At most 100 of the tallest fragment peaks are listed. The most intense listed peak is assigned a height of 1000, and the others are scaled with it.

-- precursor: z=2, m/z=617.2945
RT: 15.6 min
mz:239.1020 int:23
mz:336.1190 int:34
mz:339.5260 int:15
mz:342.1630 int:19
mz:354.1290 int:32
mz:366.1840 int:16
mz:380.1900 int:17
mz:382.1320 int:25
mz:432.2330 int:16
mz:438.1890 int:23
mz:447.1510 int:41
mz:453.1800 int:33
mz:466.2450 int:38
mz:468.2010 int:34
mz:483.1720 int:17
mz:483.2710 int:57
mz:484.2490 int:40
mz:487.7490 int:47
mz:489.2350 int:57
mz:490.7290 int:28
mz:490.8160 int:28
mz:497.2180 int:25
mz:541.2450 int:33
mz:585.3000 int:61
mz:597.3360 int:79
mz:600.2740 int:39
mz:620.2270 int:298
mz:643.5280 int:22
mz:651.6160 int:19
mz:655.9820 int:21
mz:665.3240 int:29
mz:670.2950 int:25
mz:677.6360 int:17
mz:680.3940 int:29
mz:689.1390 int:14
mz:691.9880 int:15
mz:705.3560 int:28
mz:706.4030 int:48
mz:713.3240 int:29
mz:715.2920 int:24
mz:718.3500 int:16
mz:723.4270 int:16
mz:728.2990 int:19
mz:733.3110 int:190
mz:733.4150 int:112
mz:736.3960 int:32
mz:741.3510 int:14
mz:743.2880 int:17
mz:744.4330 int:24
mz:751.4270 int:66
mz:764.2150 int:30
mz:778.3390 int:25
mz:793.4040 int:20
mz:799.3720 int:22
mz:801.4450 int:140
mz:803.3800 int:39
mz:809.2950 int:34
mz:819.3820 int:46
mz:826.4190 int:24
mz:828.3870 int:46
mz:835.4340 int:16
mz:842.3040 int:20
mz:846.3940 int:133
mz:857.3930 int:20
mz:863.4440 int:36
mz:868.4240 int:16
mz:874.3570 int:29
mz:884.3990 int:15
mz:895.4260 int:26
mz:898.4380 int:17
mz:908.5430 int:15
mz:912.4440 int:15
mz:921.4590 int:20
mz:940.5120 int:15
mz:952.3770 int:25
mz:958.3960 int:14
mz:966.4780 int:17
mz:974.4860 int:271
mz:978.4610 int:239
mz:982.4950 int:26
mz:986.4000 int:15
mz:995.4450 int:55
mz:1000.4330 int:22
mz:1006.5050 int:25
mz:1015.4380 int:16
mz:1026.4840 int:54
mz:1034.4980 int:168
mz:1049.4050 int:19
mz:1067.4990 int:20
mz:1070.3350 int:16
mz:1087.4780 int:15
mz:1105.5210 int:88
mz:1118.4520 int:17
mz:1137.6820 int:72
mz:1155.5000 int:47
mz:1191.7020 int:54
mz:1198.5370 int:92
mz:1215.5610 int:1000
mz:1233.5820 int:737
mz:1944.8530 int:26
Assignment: QMKIIHEDGY
Probability: 99%
Competing matches: -
Mods: none | Elemental formula: C54H84N14O17S | Explained intensity: 47% | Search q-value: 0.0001 | Precursor neutral mass: 1232.574 Da
Fragment matches: 239.1020 (y2 +GY); 354.1290 (y3 +D); 483.1720 (y4 +E); 620.2270 (y5 +H); 733.3110 (y6 +I); 846.3940 (y7 +I); 974.4860 (y8 +K); 487.7490 (y8++); 1105.5210 (y9 +M); 751.4270 (b6); 336.1190 (y3-H2O); 715.2920 (y6-H2O); 828.3870 (y7-H2O); 483.2710 (b4-H2O); 484.2490 (b4-NH3); 597.3360 (b5-NH3); 733.4150 (b6-H2O); 863.4440 (b7-NH3); 978.4610 (b8-NH3); 1034.4980 (b9-H2O); 723.4270 (a6); 1233.5820 (p); 380.1900 (IHE internal); 382.1320 (HED internal)

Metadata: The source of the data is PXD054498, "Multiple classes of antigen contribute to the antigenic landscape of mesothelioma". Source species: Homo sapiens. Sample conditions: material: pleural effusion cells; clinical group: epithelioid malignant pleural mesothelioma; extract: HLA class I peptides (W6/32 immunoprecipitation). Keep in mind that nobody digested this sample with a protease before measuring it. What were the spectra measured on? Bruker Daltonics timsTOF series.